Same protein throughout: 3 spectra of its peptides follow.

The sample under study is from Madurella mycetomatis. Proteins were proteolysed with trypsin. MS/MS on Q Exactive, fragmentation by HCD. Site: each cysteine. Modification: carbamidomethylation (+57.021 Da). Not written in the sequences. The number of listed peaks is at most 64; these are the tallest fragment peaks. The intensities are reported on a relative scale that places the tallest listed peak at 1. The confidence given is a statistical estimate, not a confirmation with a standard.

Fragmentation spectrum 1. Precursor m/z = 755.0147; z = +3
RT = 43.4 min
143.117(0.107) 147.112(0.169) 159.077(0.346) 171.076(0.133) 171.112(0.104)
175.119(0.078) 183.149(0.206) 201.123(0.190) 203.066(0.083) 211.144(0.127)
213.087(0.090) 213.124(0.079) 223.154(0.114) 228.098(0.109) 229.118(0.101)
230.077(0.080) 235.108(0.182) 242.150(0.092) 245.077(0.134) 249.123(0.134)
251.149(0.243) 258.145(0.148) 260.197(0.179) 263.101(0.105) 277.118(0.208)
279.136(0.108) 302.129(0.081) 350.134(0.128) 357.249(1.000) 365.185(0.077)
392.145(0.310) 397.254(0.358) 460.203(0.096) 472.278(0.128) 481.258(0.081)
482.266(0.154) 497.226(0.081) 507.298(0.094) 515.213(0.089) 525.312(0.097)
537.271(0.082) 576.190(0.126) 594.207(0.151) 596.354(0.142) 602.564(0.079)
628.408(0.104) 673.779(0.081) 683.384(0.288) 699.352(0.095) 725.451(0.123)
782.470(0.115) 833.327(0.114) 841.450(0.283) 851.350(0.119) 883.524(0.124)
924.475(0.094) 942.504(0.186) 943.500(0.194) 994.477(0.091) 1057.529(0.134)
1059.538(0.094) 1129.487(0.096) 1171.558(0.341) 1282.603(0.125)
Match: TGVSDFEDLQNDTSASAQHLK
Confidence: 90%
Close rivals: -
Matched peaks: y1 (147.112) | y2 (260.197) | y3 (397.254) | y4 (525.312) | y5 (596.354) | y6 (683.384) | y8 (841.450) | y9 (942.504) | y10 (1057.529) | y11 (1171.558) | b2 (159.077) | b3 (258.145) | b5 (460.203) | b8 (851.350) | y9-H2O (924.475) | y12-NH3 (1282.603) | b8-H2O (833.327) | internal-SDF (350.134) | internal-DFE (392.145) | y9 iso1 (943.500)

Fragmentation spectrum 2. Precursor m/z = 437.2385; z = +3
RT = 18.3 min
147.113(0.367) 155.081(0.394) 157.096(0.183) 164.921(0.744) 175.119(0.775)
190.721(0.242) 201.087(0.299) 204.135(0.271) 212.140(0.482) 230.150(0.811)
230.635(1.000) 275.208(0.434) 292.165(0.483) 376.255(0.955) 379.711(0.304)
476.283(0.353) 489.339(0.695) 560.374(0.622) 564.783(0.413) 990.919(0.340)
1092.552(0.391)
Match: YKEEAEAITKK
Confidence: 99%
Close rivals: -
Matched peaks: y1 (147.113) | y2 (275.208) | y3 (376.255) | y4 (489.339) | y5 (560.374) | b2 (292.165)

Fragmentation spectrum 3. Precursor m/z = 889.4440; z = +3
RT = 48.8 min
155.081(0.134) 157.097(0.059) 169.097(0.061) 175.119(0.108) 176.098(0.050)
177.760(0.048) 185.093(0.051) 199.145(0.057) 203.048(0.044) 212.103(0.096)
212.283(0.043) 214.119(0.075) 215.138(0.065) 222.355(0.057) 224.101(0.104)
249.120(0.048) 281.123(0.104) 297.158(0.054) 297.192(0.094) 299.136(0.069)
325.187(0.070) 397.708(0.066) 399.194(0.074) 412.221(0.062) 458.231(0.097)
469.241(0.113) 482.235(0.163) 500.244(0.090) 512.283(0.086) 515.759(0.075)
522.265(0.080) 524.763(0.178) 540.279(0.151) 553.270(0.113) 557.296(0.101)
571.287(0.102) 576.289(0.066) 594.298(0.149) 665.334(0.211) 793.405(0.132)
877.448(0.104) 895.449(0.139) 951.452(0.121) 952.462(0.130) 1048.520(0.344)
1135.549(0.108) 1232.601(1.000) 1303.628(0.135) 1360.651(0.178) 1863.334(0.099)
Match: AAAGGATAPGGLPGSGLGAPSPGTQASFGQR
Confidence: 99%
Close rivals: -
Matched peaks: y1 (175.119) | y5 (594.298) | y6 (665.334) | y7 (793.405) | y9 (951.452) | y10 (1048.520) | y10^2+ (524.763) | y11 (1135.549) | y12 (1232.601) | y13 (1303.628) | y14 (1360.651) | b3 (214.119) | b6 (399.194) | b7 (500.244) | b8 (571.287) | b12 (895.449) | y5-H2O (576.289) | y10-H2O^2+ (515.759) | b7-H2O (482.235) | b8-H2O (553.270) | b12-H2O (877.448) | internal-PG (155.081) | internal-PS-CO (157.097) | internal-AP (169.097) | internal-PS (185.093) | internal-PGG (212.103) | internal-PGSG (299.136) | internal-PGGL (325.187) | internal-PGSGL (412.221) | internal-PGSGLG (469.241) | y9 iso1 (952.462)

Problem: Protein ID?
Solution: Protein sly1 (MMYC01_202235, A0A175WBB9).

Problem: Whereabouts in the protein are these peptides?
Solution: YKEEAEAITKK (355-365), TGVSDFEDLQNDTSASAQHLK (366-386), AAAGGATAPGGLPGSGLGAPSPGTQASFGQR (619-649).

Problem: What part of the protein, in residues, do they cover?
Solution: The coverage comes to 63 of 715 residues, or 9%.